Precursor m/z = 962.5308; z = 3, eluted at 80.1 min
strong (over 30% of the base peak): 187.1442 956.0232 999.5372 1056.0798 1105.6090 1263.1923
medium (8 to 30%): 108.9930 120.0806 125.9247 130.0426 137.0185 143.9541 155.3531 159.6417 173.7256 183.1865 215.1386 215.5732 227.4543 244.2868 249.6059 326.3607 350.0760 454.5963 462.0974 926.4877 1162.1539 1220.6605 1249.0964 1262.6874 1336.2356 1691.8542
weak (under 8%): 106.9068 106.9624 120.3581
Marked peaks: 1105.6090 = y(21)++, 1056.0798 = y(20)++, 187.1442 = a(2), 999.5372 = y(19)++, 956.0232 = y(18)++, 1263.1923 = y(24)++ isotope, 215.1386 = b(2), 120.0806 = Imm-F, 1336.2356 = y(25)++, 1220.6605 = y(11), 1162.1539 = y(22)++, 1262.6874 = y(24)++
Possible identities:
#1 TLFSNIVLSGGSTLFKGFGDRLLSEVK (90%)
PTMs: none | Formula: C132H213N33O39 | Calculated mass: 2884.5698 Da | Mass error: +0.3 ppm | Backbone bonds with an ion: 8 of 26 | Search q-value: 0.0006 | Protein: Alpha-centractin (ACTR1A, P61163) | Position in protein: 293-319 | Protein's organism: Homo sapiens | Measured neutral mass: 2884.571 Da

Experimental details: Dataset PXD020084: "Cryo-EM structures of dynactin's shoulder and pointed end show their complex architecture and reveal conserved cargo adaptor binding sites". This one is from Homo sapiens. Experimental condition: run type: fraction series; material: purified dynactin complex from brain; treatment: BS3 crosslinking; dose: 1.5 mM BS3; time: 2 hours crosslinking at 4 °C; extract: strong cation exchange crosslink enrichment; fraction: SCX fractions 24-27. The protease used was trypsin. Source instrument: Orbitrap Fusion Lumos.